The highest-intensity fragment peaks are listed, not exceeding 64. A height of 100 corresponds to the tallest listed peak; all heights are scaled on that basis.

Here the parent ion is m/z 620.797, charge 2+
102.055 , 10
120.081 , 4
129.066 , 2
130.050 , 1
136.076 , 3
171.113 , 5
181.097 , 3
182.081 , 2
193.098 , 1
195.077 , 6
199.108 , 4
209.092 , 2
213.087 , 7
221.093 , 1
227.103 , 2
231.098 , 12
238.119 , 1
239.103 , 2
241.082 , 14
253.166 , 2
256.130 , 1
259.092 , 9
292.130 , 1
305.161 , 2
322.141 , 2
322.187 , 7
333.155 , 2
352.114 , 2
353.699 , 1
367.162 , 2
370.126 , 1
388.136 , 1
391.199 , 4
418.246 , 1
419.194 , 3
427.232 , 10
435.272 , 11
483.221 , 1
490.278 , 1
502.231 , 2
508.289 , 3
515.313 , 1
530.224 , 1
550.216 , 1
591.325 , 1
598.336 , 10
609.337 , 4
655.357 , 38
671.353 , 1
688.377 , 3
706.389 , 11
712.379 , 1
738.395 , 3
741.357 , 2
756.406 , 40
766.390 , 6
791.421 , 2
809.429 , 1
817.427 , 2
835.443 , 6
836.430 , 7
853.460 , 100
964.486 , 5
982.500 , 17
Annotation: 102.055 a1, 120.081 imm F, 136.076 imm Y, 171.113 PT-CO internal, 181.097 PT-H2O internal, 193.098 GY-CO internal, 199.108 PT internal, 209.092 EP-H2O internal, 221.093 GY internal, 227.103 EP internal, 231.098 a2, 238.119 PTG-H2O internal, 241.082 b2-H2O, 256.130 PTG internal, 259.092 b2, 305.161 y2-NH3, 322.141 TGY internal, 322.187 y2, 370.126 b3-H2O, 388.136 b3, 418.246 y3-NH3, 419.194 PTGY internal, 427.232 y7 2+, 435.272 y3, 490.278 GYIR internal, 598.336 y4, 655.357 y5, 688.377 PTGYIR internal, 738.395 y6-H2O, 756.406 y6, 835.443 y7-H2O, 836.430 y7-NH3, 853.460 y7, 964.486 y8-H2O, 982.500 y8
Rank 1: EEEPTGYIRF
Assignment confidence: 0.99
Modified residues: none | Calculated mass: 1239.5772 Da | Share of listed intensity explained: 82% | Bonds covered: 7 of 9 | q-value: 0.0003 | Protein match: Dynein regulatory complex protein 8 (EFCAB2, Q5VUJ9) | Residues: 200-209 | Precursor neutral mass: 1239.579 Da

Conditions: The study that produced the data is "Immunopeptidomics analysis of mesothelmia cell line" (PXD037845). The sample material stems from Homo sapiens. Enzyme field: none; sample not digested. Instrument for these spectra: Orbitrap Fusion.